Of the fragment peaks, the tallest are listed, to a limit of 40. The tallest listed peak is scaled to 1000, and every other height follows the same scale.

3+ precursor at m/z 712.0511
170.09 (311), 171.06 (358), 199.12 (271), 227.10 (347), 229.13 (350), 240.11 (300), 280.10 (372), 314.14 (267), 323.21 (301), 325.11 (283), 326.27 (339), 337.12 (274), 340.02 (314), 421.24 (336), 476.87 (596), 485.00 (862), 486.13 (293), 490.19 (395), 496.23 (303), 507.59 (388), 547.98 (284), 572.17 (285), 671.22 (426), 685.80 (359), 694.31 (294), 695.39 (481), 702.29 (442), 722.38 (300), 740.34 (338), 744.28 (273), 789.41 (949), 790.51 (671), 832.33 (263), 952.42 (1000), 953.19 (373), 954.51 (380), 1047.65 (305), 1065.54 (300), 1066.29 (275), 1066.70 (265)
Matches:
1. QGQLEALTEVLYSVLESVR, fairly confident, 90%
Modified residues: none
Calculated mass: 2133.1317 Da
Intensity explained: 30%
Backbone bonds with an ion: 7 of 18
Protein match: Methionine--tRNA ligase (metG, Q114L1)
Position in protein: 445-463
Observed mass: 2133.131 Da
Identified fragments: y8 = 952.42 | y7 = 789.41 | b9-18^2+ or y8^2+ = 476.87 | y6 = 702.29 | y4 = 490.19 | b7 = 740.34 | y9 = 1065.54 | b7-18 = 722.38 | b3 = 314.14

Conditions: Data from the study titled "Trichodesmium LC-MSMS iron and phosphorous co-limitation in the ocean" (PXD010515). Sampled organism(s): Trichodesmium erythraeum IMS101. The peptides come from proteins digested with trypsin. Mass spectrometer used: Orbitrap Fusion. The fragment scans are low resolution (about ±0.5 m/z).